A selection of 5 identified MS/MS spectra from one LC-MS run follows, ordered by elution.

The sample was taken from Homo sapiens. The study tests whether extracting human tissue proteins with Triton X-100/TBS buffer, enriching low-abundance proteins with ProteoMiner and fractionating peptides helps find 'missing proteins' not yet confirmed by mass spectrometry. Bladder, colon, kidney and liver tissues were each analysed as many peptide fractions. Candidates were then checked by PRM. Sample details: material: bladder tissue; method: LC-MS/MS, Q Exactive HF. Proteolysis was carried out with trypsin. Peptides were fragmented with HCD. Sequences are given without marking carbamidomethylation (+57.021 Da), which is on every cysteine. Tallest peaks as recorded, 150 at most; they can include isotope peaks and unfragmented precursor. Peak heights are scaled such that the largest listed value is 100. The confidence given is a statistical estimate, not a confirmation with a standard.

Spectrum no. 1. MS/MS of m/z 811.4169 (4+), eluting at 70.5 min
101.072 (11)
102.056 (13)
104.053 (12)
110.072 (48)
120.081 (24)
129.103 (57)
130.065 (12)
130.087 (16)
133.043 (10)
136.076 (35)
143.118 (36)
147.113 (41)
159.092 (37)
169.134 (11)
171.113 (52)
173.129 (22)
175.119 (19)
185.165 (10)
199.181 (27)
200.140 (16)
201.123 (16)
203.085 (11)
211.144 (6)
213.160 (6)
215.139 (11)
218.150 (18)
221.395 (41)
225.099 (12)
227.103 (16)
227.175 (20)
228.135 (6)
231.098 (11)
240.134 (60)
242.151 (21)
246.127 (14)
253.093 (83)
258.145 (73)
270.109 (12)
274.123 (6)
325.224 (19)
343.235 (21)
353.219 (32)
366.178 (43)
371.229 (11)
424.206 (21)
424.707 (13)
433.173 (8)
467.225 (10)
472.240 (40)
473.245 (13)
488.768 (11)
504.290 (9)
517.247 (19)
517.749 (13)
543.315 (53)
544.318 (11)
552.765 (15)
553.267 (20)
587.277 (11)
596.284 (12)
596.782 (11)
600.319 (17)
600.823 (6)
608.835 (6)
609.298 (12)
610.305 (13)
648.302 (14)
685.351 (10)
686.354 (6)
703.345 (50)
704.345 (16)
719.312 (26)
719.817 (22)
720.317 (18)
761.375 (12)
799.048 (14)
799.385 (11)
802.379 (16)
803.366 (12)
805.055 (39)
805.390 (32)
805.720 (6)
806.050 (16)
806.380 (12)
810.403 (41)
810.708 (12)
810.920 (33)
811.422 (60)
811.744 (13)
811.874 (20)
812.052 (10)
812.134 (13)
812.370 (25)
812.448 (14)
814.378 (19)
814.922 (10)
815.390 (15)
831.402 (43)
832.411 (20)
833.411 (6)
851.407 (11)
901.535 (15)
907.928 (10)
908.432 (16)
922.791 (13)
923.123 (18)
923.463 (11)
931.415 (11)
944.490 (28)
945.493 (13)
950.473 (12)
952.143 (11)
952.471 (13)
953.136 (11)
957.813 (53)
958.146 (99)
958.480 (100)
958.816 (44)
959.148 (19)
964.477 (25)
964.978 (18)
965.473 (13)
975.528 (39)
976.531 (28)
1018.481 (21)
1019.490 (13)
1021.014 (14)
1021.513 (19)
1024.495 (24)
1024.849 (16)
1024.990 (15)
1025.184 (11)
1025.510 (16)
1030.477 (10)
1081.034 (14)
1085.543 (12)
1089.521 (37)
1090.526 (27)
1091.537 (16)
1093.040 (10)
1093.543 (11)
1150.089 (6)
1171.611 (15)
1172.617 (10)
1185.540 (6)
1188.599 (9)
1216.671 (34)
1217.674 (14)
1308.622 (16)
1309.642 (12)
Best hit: VASLPGDFKQEEVGGVKEEAGGLLQCPEVAK isolated at M+1 [90%]
Mods: only the fixed ones
Bond coverage: 12 of 30
Protein match: Retinoic acid-induced protein 1 (RAI1, Q7Z5J4)
Protein's organism: Homo sapiens
Measured neutral mass: 3241.638 Da (M+1 peak)
Identified fragments:
101.072 → immonium Q
102.056 → immonium E
120.081 → immonium F
129.103 → y1-H2O+
130.087 → y1-NH3+
133.043 → immonium C(cam)
143.118 → a2+
147.113 → y1+
171.113 → b2+
200.140 → y2-H2O+
201.123 → y2-NH3+
218.150 → y2+
228.135 → internal GGL
240.134 → b3-H2O+
258.145 → b3+
270.109 → internal PGD
343.235 → a4+
353.219 → b4-H2O+
371.229 → b4+
543.315 → y5+
544.318 → y5+ iso1
703.345 → y6+
704.345 → y6+ iso1
814.378 → y7-NH3+
814.922 → y15++
831.402 → y7+
832.411 → y7+ iso1
833.411 → y7+ iso2
944.490 → y8+
945.493 → y8+ iso1
957.813 → y27+++
958.146 → y27+++ iso1
958.480 → y27+++ iso2
958.816 → y27+++ iso3
1093.040 → b22++
1093.543 → b22++ iso1
1171.611 → y11+
1172.617 → y11+ iso1

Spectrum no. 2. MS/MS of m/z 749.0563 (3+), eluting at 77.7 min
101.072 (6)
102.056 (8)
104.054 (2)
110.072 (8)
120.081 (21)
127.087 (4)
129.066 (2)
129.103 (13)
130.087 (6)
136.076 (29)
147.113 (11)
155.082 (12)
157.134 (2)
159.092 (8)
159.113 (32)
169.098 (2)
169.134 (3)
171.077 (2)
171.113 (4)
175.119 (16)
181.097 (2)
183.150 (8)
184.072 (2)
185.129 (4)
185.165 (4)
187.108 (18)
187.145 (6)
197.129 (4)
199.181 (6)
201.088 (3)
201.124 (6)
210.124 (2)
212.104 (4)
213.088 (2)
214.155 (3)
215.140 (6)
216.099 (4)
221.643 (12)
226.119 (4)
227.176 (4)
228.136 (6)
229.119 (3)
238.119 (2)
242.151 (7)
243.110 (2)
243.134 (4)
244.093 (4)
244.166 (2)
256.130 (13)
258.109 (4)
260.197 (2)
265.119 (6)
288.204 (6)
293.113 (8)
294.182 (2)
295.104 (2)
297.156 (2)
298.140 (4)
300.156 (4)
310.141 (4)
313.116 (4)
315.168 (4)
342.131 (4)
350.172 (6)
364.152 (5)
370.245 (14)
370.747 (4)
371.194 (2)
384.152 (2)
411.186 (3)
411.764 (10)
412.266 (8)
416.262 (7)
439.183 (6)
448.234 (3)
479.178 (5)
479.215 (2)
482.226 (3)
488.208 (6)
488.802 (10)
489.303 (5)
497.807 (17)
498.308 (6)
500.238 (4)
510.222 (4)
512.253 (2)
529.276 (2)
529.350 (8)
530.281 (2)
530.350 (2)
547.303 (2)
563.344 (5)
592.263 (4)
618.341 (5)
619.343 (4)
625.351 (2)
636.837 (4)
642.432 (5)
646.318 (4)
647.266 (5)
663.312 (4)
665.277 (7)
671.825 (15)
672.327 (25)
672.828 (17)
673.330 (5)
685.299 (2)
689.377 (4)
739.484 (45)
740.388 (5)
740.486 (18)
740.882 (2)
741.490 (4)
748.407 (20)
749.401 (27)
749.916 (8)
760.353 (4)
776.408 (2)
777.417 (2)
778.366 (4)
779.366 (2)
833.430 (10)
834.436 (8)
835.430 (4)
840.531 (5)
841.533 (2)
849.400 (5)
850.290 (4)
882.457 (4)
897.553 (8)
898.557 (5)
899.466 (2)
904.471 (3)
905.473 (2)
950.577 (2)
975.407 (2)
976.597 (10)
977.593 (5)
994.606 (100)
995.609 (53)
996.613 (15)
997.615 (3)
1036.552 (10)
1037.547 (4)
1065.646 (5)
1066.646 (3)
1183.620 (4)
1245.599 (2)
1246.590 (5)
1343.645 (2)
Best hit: SVYEADLAENSAPGTPILQLR isolated at M+1 [90%]
Mods: none
Bond coverage: 16 of 20
Protein match: Protocadherin-7 (PCDH7, O60245)
Protein's organism: Homo sapiens
Measured neutral mass: 2244.147 Da (M+1 peak)
Identified fragments:
101.072 → immonium Q
102.056 → immonium E
127.087 → internal PG-CO
136.076 → immonium Y
155.082 → internal PG
157.134 → internal LA-CO
159.113 → a2+
169.098 → b2-H2O+
175.119 → y1+
185.129 → internal LA
187.108 → b2+
199.181 → internal IL-CO
201.088 → internal EA
201.124 → internal DL-CO
214.155 → internal LQ-CO
216.099 → internal EN-CO
226.119 → internal APG
227.176 → internal IL
229.119 → internal DL
238.119 → internal SAP-H2O
242.151 → internal LQ
244.093 → internal EN
256.130 → internal SAP
265.119 → internal YE-CO
288.204 → y2+
293.113 → internal YE
300.156 → internal ADL
350.172 → b3+
364.152 → internal YEA
370.245 → y6++
370.747 → y6++ iso1
371.194 → internal ADLA
411.764 → y7-H2O++
412.266 → y7-H2O++ iso1
416.262 → y3+
479.178 → internal YEAD
479.215 → b4+
488.802 → y9-H2O++
489.303 → y9-H2O++ iso1
497.807 → y9++
498.308 → y9++ iso1
529.350 → y4+
530.350 → y4+ iso1
625.351 → y12-NH3++
642.432 → y5+
647.266 → b6-H2O+
665.277 → b6+
689.377 → y13-H2O++
739.484 → y6+
740.486 → y6+ iso1
741.490 → y6+ iso2
760.353 → b7-H2O+
778.366 → b7+
779.366 → b7+ iso1
840.531 → y7+
841.533 → y7+ iso1
849.400 → b8+
897.553 → y8+
898.557 → y8+ iso1
976.597 → y9-H2O+
977.593 → y9-H2O+ iso1
994.606 → y9+
995.609 → y9+ iso1
996.613 → y9+ iso2
997.615 → y9+ iso3
1065.646 → y10+
1066.646 → y10+ iso1

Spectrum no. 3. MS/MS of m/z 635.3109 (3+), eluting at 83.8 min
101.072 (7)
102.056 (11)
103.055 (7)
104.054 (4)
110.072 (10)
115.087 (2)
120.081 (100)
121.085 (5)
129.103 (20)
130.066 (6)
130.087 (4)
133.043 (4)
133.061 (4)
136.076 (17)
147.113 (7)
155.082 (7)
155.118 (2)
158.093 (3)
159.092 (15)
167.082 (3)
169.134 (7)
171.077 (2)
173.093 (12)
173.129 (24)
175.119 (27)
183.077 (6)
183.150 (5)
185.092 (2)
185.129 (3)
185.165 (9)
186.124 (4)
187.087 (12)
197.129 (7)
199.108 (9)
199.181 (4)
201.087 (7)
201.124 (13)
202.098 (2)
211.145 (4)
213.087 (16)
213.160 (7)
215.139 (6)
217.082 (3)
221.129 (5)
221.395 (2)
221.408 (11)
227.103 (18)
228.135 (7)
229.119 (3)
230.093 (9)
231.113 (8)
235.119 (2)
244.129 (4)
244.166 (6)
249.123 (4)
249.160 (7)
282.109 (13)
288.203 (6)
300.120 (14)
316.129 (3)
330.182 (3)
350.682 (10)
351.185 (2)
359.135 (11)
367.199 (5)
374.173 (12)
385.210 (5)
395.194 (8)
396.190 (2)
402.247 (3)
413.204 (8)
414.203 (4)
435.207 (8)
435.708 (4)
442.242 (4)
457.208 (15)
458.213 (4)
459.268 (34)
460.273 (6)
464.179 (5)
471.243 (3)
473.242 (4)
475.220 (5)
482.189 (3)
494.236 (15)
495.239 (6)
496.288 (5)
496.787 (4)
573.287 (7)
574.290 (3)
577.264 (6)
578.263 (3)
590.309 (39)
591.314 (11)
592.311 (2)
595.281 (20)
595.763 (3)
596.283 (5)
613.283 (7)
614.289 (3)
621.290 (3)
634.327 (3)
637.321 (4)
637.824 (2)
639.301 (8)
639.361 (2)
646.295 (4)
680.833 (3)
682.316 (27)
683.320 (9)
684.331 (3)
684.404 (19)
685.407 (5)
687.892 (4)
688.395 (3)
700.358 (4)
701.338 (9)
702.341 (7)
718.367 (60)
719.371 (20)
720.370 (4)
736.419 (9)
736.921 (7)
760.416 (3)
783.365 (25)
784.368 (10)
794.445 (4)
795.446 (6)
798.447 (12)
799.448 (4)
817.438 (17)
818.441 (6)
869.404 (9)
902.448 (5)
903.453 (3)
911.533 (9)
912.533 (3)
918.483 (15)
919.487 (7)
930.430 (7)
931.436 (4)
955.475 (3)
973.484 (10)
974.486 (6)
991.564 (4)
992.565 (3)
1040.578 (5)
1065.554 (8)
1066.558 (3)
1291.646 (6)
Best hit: EAPDSLPEFTVQMGNLR [99%]
Mods: none
Bond coverage: 11 of 16
Protein match: Plexin-B1 (PLXNB1, O43157)
Protein's organism: Homo sapiens
Measured neutral mass: 1902.911 Da
Identified fragments:
101.072 → immonium Q
102.056 → a1+
104.054 → immonium M
120.081 → immonium F
121.085 → immonium F iso1
158.093 → y1-NH3+
173.093 → a2+
175.119 → y1+
183.077 → b2-H2O+
201.087 → b2+
282.109 → internal PDS-H2O
288.203 → y2+
300.120 → internal PDS
374.173 → internal PEF
402.247 → y3+
413.204 → internal PDSL
442.242 → y4-NH3+
459.268 → y4+
460.273 → y4+ iso1
475.220 → internal PEFT
482.189 → b5-H2O+
573.287 → y5-NH3+
574.290 → internal PEFTV
590.309 → y5+
591.314 → y5+ iso1
613.283 → b6+
614.289 → b6+ iso1
637.321 → y11-H2O++
637.824 → y11-H2O++ iso1
639.301 → internal PDSLPE
701.338 → y6-NH3+
702.341 → internal PEFTVQ
718.367 → y6+
719.371 → y6+ iso1
720.370 → y6+ iso2
817.438 → y7+
818.441 → y7+ iso1
918.483 → y8+
919.487 → y8+ iso1
1065.554 → y9+
1066.558 → y9+ iso1
1291.646 → y11+
Probable co-eluting peptide: SLDKEISEAFTSTGFDR/3 at m/z 634.97, with b2+ 201.124, y4+ 494.236, y5+ 595.281, y6+ 682.316, y7+ 783.365, b8+ 902.448, y8+ 930.430, b9+ 973.484

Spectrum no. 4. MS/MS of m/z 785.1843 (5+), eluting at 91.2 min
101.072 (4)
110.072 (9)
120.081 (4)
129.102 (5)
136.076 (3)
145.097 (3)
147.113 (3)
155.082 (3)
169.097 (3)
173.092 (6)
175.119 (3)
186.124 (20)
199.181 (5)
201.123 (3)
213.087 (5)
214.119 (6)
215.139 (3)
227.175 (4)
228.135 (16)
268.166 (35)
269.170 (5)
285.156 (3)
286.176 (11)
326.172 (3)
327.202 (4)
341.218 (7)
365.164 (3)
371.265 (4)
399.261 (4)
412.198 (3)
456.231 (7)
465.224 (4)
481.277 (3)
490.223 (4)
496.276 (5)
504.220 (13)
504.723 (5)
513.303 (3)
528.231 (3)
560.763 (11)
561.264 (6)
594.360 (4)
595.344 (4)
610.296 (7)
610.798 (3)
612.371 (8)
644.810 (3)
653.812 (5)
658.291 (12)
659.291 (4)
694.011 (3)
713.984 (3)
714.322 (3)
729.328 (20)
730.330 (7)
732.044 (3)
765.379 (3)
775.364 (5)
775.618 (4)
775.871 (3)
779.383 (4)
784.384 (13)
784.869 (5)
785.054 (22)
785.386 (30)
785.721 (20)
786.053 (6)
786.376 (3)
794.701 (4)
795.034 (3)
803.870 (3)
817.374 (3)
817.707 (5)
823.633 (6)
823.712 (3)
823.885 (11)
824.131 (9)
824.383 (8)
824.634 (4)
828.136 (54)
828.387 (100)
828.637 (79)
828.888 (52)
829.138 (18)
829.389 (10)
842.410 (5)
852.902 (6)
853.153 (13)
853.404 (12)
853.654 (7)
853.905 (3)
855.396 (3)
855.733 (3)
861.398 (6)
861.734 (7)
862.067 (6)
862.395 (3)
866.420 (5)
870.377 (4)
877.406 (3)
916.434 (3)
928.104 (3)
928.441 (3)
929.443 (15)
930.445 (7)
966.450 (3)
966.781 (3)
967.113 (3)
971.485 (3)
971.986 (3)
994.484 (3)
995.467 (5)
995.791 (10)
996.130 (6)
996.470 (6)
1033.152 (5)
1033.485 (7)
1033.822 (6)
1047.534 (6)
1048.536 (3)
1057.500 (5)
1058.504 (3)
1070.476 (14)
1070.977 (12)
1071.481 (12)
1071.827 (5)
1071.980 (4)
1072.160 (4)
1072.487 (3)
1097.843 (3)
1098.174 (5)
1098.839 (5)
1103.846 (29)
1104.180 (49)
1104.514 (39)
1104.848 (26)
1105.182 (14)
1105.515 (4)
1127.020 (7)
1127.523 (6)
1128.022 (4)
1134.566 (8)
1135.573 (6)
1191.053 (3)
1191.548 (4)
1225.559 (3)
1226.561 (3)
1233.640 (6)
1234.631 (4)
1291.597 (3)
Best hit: ATLLNVPDLSDSIHSANASERDDISEIQSLASDHSGR isolated at M+1 [90%]
Mods: none
Bond coverage: 17 of 36
Protein match: Tight junction protein 1 (TJP1, Q07157)
Protein's organism: Homo sapiens
Measured neutral mass: 3920.885 Da (M+1 peak)
Identified fragments:
101.072 → immonium Q
110.072 → immonium H
145.097 → a2+
155.082 → b2-H2O+
173.092 → b2+
175.119 → y1+
268.166 → b3-H2O+
269.170 → b3-H2O+ iso1
286.176 → b3+
326.172 → internal PDL
327.202 → internal LNV
341.218 → internal LLN
365.164 → y7++
371.265 → a4+
399.261 → b4+
456.231 → y4+
465.224 → y9++
496.276 → b5-NH3+
513.303 → b5+
528.231 → internal PDLSD
594.360 → b6-H2O+
595.344 → b6-NH3+
612.371 → b6+
658.291 → y6+
659.291 → y6+ iso1
729.328 → y7+
730.330 → y7+ iso1
842.410 → y8+
861.398 → y24+++
861.734 → y24+++ iso1
862.067 → y24+++ iso2
862.395 → y24+++ iso3
928.104 → y26+++
928.441 → y26+++ iso1
929.443 → y9+
930.445 → y9+ iso1
966.450 → y27+++
966.781 → y27+++ iso1
967.113 → y27+++ iso2
995.467 → y28+++
1033.152 → y29+++
1033.485 → y29+++ iso1
1033.822 → y29+++ iso2
1057.500 → y10+
1058.504 → y10+ iso1
1103.846 → y31+++
1104.180 → y31+++ iso1
1104.514 → y31+++ iso2
1104.848 → y31+++ iso3
1291.597 → y24++

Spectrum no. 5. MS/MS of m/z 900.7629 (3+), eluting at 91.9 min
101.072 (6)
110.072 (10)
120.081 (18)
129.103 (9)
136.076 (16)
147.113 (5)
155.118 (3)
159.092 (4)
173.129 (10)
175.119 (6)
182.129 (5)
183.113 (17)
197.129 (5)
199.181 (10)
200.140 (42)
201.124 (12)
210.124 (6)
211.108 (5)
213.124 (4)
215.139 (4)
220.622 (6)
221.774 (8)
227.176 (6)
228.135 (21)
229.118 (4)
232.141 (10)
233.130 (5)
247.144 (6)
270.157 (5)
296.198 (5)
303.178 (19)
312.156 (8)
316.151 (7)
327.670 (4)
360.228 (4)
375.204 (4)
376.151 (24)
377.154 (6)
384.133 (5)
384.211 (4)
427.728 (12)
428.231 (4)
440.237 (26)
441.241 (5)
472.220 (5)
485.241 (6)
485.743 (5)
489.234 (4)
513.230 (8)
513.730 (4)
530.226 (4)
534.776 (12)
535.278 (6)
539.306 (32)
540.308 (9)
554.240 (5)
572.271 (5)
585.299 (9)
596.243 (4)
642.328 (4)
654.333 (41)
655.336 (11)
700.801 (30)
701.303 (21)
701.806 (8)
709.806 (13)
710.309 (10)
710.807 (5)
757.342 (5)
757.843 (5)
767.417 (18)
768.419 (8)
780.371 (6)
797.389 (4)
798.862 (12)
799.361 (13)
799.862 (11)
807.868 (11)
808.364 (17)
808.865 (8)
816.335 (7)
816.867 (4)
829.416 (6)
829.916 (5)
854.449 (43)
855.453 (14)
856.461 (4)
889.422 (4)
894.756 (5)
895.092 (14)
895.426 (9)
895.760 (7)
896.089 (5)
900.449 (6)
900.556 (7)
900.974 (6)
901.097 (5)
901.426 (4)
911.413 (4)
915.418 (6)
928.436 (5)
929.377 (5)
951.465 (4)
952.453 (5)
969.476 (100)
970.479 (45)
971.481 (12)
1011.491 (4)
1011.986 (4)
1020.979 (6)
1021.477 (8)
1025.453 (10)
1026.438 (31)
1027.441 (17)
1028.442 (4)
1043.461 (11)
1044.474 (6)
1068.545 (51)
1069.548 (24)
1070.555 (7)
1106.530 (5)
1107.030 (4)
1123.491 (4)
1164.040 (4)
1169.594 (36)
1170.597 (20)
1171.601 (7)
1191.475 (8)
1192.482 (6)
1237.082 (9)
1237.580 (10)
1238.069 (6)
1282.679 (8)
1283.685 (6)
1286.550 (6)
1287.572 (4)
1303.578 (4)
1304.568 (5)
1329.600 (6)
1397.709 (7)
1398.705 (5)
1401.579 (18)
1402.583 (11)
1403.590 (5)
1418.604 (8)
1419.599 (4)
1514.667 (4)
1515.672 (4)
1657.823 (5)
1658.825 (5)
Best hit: QVFDGLHMDPYDLTVDSLDVHAGR [99%]
Mods: none
Bond coverage: 19 of 23
Protein match: AMP deaminase 3 (AMPD3, Q01432)
Protein's organism: Homo sapiens
Measured neutral mass: 2699.267 Da
Identified fragments:
101.072 → a1+
110.072 → immonium H
120.081 → immonium F
136.076 → immonium Y
173.129 → internal TV-CO
175.119 → y1+
183.113 → internal TV-H2O
197.129 → internal LT-H2O
200.140 → a2+
201.124 → internal TV
210.124 → b2-H2O+
211.108 → b2-NH3+
215.139 → internal LT
220.622 → y4++
228.135 → b2+
229.118 → internal DL
232.141 → y2+
247.144 → internal VF
270.157 → y5++
303.178 → y3+
316.151 → internal TVD
327.670 → y6++
375.204 → b3+
376.151 → internal DPY
377.154 → internal DPY iso1
384.133 → internal HMD
384.211 → y7++
427.728 → y8++
428.231 → y8++ iso1
440.237 → y4+
441.241 → y4+ iso1
472.220 → b4-H2O+
485.241 → y9++
485.743 → y9++ iso1
489.234 → internal PYDL
513.230 → b9-H2O++
513.730 → b9-H2O++ iso1
530.226 → b5-NH3+
534.776 → y10++
535.278 → y10++ iso1
539.306 → y5+
540.308 → y5+ iso1
585.299 → y11++
642.328 → b6-H2O+
654.333 → y6+
655.336 → y6+ iso1
700.801 → b12-H2O++
701.303 → b12-H2O++ iso1
701.806 → b12-H2O++ iso2
709.806 → b12++
710.309 → b12++ iso1
710.807 → b12++ iso2
757.342 → b13-H2O++
757.843 → b13-H2O++ iso1
767.417 → y7+
768.419 → y7+ iso1
780.371 → b7-NH3+
797.389 → b7+
807.868 → b14-H2O++
808.364 → b14-NH3++
808.865 → b14-NH3++ iso1
816.867 → b14++
829.416 → y15++
829.916 → y15++ iso1
854.449 → y8+
855.453 → y8+ iso1
856.461 → y8+ iso2
894.756 → parent-H2O+++
895.092 → parent-NH3+++
895.426 → parent-NH3+++ iso1
895.760 → parent-NH3+++ iso2
896.089 → parent-NH3+++ iso3
911.413 → b8-NH3+
928.436 → b8+
951.465 → y9-H2O+
952.453 → y17++
969.476 → y9+
970.479 → y9+ iso1
971.481 → y9+ iso2
1020.979 → y18++
1021.477 → y18++ iso1
1025.453 → b9-H2O+
1026.438 → b9-NH3+
1027.441 → b9-NH3+ iso1
1028.442 → b9-NH3+ iso2
1043.461 → b9+
1044.474 → b9+ iso1
1068.545 → y10+
1069.548 → y10+ iso1
1070.555 → y10+ iso2
1123.491 → b10-NH3+
1169.594 → y11+
1170.597 → y11+ iso1
1171.601 → y11+ iso2
1237.082 → y22++
1237.580 → y22++ iso1
1282.679 → y12+
1283.685 → y12+ iso1
1286.550 → b11-NH3+
1303.578 → b11+
1397.709 → y13+
1398.705 → y13+ iso1
1401.579 → b12-NH3+
1402.583 → b12-NH3+ iso1
1403.590 → b12-NH3+ iso2
1418.604 → b12+
1419.599 → b12+ iso1
1514.667 → b13-NH3+
1515.672 → b13-NH3+ iso1
1657.823 → y15+
1658.825 → y15+ iso1